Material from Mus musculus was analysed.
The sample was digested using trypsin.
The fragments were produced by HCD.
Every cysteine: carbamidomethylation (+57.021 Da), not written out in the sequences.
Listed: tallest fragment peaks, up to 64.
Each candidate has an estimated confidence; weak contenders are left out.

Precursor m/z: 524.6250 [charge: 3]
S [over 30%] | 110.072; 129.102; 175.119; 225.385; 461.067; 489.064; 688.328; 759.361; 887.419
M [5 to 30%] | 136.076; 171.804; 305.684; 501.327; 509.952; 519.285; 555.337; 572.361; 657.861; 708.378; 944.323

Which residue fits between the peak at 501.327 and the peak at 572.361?
With a residue mass of 71.037, alanine (A) matches the gap of 71.034.

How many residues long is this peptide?
It has 14 residues.

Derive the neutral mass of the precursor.
(m/z − 1.00728) × 3 = 1570.853 Da.

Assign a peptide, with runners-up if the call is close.
#1 TREETAAQLAGLRR	confident

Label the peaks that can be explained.
175.119,y1
501.327,y4
555.337,y5-NH3
572.361,y5
657.861,y12(2+)
688.328,b6
759.361,b7
887.419,b8

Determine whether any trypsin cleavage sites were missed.
2 altogether: after R2 and R13.

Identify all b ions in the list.
b6, b7 and b8.